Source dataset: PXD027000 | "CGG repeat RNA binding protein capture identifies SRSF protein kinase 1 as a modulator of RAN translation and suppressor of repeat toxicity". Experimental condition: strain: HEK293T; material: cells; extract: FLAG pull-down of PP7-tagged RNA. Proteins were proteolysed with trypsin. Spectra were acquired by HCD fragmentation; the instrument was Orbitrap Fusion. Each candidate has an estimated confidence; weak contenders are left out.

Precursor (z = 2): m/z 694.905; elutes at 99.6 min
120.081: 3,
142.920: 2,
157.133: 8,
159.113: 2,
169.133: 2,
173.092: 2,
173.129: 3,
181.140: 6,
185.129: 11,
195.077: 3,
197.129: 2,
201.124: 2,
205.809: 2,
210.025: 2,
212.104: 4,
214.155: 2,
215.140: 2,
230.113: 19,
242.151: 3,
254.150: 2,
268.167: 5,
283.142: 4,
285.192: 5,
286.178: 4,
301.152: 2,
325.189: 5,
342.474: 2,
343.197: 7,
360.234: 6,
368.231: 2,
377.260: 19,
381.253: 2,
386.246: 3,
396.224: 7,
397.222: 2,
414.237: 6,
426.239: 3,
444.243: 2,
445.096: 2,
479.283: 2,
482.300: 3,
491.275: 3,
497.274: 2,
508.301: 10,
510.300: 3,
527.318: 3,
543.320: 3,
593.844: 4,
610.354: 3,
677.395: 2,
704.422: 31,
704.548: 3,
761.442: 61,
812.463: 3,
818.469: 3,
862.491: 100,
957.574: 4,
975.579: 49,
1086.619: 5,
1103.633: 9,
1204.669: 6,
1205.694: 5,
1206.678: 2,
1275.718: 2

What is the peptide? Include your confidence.
LATQLTGPVMPVR[+6.0201] (0.99)

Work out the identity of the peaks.
a2: 157.133
internal PV-CO: 169.133
internal AT: 173.092
y1: 181.140
b2: 185.129
internal PV: 197.129
internal TQ-H2O: 212.104
internal QL-CO: 214.155
internal LT: 215.140
internal TQ: 230.113
internal QL: 242.151
internal GPV: 254.150
b3-H2O: 268.167
internal ATQ-H2O: 283.142
b3: 286.178
internal ATQ: 301.152
internal TQL-H2O: 325.189
internal TQL: 343.197
y3-NH3: 360.234
y3: 377.260
b4-H2O: 396.224
b4: 414.237
internal TQLT: 444.243
y9-H2O²⁺: 479.283
y4-NH3: 491.275
y4: 508.301
b5: 527.318
y10-H2O²⁺: 543.320
y11-H2O²⁺: 593.844
b6-H2O: 610.354
y6: 704.422
y7: 761.442
y8: 862.491
y9: 975.579
y10: 1103.633
y12: 1275.718

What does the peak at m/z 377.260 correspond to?
m/z 377.260 = y3; the last 3 residues (PVR), charge 1+.

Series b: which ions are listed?
b2, b3, b4 and b5.

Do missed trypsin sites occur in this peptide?
No missed cleavages.

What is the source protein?
Large ribosomal subunit protein eL13 (RPL13, P26373), residues 146 to 158.